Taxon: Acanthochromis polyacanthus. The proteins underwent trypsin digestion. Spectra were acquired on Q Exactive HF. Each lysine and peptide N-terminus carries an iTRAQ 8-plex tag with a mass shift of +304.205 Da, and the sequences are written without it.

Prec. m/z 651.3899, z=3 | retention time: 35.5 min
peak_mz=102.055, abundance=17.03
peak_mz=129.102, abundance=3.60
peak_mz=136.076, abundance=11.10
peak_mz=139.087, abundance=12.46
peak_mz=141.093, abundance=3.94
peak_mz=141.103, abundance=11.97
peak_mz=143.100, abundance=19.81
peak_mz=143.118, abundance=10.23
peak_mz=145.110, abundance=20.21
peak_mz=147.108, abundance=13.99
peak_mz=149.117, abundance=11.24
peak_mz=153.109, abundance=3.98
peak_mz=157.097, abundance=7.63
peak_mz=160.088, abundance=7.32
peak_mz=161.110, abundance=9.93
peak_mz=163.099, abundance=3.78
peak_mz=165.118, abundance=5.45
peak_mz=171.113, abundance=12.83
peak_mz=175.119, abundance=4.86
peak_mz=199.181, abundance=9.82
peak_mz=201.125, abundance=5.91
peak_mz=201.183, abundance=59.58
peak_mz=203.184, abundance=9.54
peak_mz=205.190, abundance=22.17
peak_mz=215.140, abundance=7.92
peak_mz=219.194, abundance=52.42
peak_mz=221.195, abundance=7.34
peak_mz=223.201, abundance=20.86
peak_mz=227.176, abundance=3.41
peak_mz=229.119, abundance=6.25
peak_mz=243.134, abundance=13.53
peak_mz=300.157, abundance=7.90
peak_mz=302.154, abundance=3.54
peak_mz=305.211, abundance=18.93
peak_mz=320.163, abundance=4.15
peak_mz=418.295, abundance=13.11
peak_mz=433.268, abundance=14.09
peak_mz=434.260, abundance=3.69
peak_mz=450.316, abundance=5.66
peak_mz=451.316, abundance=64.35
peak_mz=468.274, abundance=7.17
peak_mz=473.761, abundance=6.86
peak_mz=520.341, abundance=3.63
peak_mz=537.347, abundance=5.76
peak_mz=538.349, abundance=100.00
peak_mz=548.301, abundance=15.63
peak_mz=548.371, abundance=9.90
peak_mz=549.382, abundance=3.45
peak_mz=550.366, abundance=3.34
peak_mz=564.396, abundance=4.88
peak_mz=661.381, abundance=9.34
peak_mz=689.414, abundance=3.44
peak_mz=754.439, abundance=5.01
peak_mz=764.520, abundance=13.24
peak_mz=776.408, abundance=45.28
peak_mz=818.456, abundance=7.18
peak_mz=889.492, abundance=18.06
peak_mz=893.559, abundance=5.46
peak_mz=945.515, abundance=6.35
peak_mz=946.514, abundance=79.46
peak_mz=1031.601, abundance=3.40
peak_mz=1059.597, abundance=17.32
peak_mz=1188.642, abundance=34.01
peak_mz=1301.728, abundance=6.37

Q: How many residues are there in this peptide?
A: Residues: 12.

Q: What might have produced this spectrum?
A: QDLDLGLELISK
Confidence: 0.99

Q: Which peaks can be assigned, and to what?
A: imm. E 102.055 | internal-LG-CO 143.118 | internal-LG 171.113 | internal-LI-CO 199.181 | internal-IS 201.125 | internal-LE-CO 215.140 | internal-LI 227.176 | internal-DL 229.119 | internal-LE 243.134 | internal-GLE 300.157 | whole tag 305.211 | b1 433.268 | y1 451.316 | y2-H2O 520.341 | y2 538.349 | b2 548.301 | b3 661.381 | y4 764.520 | b4 776.408 | b5 889.492 | y5 893.559 | b6 946.514 | a7 1031.601 | b7 1059.597 | b8 1188.642 | b9 1301.728